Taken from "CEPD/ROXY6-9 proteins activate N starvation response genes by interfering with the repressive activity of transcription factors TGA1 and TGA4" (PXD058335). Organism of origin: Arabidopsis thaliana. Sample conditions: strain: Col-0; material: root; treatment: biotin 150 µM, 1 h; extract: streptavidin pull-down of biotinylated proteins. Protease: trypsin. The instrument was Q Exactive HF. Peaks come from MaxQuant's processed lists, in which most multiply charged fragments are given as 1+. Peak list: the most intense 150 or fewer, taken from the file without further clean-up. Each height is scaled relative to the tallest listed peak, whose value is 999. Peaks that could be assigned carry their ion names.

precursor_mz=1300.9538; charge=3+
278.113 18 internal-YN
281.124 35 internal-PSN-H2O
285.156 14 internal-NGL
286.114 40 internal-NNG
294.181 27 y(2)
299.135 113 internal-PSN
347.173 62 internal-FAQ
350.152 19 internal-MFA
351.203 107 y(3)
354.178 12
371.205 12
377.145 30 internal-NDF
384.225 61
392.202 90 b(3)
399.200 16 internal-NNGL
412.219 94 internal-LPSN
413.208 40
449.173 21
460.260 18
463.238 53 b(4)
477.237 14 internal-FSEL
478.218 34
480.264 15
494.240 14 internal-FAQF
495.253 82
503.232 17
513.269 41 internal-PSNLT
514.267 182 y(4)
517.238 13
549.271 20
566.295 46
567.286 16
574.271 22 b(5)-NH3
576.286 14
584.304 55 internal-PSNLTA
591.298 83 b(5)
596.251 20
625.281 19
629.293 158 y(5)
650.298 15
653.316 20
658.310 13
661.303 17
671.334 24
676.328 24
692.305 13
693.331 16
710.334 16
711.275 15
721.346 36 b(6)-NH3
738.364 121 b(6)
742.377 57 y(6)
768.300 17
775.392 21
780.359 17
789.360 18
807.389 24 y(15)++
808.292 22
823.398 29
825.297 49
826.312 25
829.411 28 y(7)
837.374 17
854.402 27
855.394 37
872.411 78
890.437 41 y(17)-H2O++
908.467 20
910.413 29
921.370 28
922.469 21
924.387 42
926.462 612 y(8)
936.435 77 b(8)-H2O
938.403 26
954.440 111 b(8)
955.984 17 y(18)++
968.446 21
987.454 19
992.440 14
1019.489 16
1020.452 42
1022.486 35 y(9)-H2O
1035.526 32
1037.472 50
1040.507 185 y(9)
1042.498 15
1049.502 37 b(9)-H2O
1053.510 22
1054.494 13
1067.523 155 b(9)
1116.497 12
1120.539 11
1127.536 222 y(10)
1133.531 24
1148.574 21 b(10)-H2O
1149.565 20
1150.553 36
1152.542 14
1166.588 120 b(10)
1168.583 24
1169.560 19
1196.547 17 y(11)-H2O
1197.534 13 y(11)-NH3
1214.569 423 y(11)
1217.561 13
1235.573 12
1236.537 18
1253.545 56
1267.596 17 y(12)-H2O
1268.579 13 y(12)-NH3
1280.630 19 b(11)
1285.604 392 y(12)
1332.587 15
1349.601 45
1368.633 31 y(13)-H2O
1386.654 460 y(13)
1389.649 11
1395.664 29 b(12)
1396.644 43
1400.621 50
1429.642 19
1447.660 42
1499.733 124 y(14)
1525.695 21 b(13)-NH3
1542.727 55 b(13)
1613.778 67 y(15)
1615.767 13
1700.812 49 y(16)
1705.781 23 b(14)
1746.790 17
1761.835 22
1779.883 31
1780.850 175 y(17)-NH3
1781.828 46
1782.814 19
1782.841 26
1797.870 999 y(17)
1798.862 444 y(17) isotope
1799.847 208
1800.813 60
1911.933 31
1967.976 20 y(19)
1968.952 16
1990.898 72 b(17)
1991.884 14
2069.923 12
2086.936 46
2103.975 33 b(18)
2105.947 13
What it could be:
  LMFAQFSELVNDFYNNGLPSNLTASSNPSLDYGFK, probability 99%
Precursor mass error: +1.1 ppm | Share of listed intensity explained: 73% | Bonds covered: 29 of 34 | Precursor neutral mass: 3899.840 Da | Order taken from the database: L1-F3, S7-E8, F34-K35